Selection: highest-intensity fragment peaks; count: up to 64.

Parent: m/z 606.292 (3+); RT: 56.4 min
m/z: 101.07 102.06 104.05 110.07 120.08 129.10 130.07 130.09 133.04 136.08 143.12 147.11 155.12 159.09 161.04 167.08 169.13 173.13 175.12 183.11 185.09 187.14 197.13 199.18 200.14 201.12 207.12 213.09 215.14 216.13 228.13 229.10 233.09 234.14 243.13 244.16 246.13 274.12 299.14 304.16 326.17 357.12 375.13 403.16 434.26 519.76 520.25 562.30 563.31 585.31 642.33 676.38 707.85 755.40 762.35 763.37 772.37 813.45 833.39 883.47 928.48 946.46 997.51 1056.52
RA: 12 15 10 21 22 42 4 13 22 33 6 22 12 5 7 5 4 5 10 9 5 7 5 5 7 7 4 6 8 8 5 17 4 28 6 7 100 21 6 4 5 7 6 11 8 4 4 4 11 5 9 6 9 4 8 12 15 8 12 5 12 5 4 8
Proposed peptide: C(cam)LEMNLQDHIESISK
Estimated confidence: confident, 99%
Mods: carbamidomethylation on C1
Molecular formula: C75H125N21O27S2
Calculated mass: 1815.8495 Da
Matched intensity: 67%
Bonds covered: 12 of 14
Protein match: Dynein axonemal heavy chain 1 (DNAH1, Q9P2D7)
Position in protein: 1133-1147
Observed mass: 1815.854 Da
Order not fixed by the main ion series: C1-L2, S12-I13
Assignments:
101.07 → immonium Q
102.06 → immonium E
104.05 → immonium M
110.07 → immonium H
129.10 → y(1)-H2O
130.09 → y(1)-NH3
133.04 → a(1)
147.11 → y(1)
173.13 → internal-SI-CO
183.11 → internal-SI-H2O
200.14 → internal-NL-CO
201.12 → internal-SI
215.14 → internal-LE-CO
216.13 → y(2)-H2O
228.13 → internal-NL
234.14 → y(2)
243.13 → internal-LE
246.13 → a(2)
274.12 → b(2)
403.16 → b(3)
434.26 → y(4)
519.76 → y(9)-H2O++
520.25 → y(9)-NH3++
563.31 → y(5)
585.31 → y(10)++
642.33 → y(11)++
676.38 → y(6)
707.85 → y(12)++
763.37 → y(13)-H2O++
772.37 → y(13)++
813.45 → y(7)
928.48 → y(8)
1056.52 → y(9)

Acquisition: Taxonomy: Homo sapiens. Experimental condition: material: ejaculated spermatozoa. Cleavage enzyme: trypsin. Fragmentation by HCD.